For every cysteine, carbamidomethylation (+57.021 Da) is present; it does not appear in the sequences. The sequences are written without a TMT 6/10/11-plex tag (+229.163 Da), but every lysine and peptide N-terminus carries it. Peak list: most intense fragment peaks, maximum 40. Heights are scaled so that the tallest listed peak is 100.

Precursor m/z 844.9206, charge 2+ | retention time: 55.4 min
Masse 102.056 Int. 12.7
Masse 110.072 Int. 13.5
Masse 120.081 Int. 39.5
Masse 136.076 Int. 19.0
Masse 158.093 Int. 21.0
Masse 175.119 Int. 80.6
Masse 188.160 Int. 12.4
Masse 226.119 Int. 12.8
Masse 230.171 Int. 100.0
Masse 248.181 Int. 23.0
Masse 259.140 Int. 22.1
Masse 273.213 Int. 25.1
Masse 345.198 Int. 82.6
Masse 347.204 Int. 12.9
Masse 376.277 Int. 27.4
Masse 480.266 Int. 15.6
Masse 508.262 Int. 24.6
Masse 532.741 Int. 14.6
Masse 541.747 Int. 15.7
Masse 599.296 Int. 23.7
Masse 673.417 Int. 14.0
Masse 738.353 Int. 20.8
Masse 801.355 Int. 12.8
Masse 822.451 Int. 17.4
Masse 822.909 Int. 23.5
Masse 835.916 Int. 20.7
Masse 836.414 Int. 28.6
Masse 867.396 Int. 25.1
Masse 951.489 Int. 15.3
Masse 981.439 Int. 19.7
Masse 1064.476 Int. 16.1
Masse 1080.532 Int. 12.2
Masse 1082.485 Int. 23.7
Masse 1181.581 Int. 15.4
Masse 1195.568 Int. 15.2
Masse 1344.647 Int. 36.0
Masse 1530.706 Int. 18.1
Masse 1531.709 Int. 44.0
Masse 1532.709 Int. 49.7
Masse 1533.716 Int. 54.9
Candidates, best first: {"DYTEENTIFATR": "99%"}
Mods: only the fixed ones; Chemical formula: C71[13C]4H114N17[15N]O26; Calculated mass: 1687.8256 Da; Precursor mass error: +0.6 ppm; Intensity explained: 64%; Bonds covered: 10 of 11; Protein: Polysaccharide biosynthesis domain containing 1 (PBDC1, I3K3W4); Observed mass: 1687.827 Da
Identified fragments:
imm E	102.056
imm F	120.081
imm Y	136.076
y1-NH3	158.093
y1	175.119
cleaved tag	230.171
y2-NH3	259.140
b1	345.198
y3	347.204
a2	480.266
b2	508.262
b4	738.353
y7	822.451
p-H2O++	835.916
p-NH3++	836.414
b5	867.396
y8	951.489
b6	981.439
b7-H2O	1064.476
y9	1080.532
b7	1082.485
y10	1181.581
b8	1195.568
y11	1344.647

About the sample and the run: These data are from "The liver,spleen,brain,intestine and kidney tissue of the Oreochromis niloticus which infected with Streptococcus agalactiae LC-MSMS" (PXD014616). The biological source of the sample is Oreochromis niloticus niloticus. Recorded for this sample: fraction: 5. The protease used was trypsin. Data were collected with HCD fragmentation on Q Exactive.